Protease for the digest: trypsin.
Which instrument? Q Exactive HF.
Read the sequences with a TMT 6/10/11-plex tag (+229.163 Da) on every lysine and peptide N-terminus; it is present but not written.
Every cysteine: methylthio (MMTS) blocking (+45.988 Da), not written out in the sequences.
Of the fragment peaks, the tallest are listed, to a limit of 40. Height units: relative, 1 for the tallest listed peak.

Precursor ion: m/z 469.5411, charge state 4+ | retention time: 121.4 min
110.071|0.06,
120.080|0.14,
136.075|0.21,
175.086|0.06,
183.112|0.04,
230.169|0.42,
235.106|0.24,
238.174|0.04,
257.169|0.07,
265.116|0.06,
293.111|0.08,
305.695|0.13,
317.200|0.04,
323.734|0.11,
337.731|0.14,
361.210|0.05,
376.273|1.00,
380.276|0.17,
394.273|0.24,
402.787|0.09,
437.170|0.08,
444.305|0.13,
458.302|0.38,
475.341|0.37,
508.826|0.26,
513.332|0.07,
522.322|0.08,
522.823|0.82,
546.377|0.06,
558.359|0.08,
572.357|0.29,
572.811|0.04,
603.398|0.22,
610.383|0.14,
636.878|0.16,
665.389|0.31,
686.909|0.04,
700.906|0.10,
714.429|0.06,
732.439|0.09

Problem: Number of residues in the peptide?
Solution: Residues: 11.

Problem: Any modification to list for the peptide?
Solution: None to report.

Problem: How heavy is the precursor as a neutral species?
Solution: First m/z − 1.00728, then × 4: 1874.135 Da.

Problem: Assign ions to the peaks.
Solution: 376.273 (y1 +K), 475.341 (y2 +V), 238.174 (y2++), 546.377 (y3 +A), 603.398 (y4 +G), 732.439 (y5 +E), 317.200 (b1 +S), 337.731 (b2++ +K), 394.273 (b3++ +L), 458.302 (b4++ +Q), 522.823 (b5++ +E), 572.357 (b6++ +V), 636.878 (b7++ +E), 665.389 (b8++ +G), 700.906 (b9++ +A), 714.429 (y5-H2O), 230.169 (whole tag)

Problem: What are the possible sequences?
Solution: {"SKLQEVEGAVK": 0.99}

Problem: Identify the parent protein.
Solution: Myosin-11 (Myh11, O08638, Mus musculus), residues 1799 to 1809 (other genes whose proteins hold it: 1).

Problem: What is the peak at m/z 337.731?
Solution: m/z 337.731 represents b2++, namely the first 2 residues (SK), charge 2+.

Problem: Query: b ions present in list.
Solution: b1, b2, b3, b4, b5, b6, b7, b8 and b9.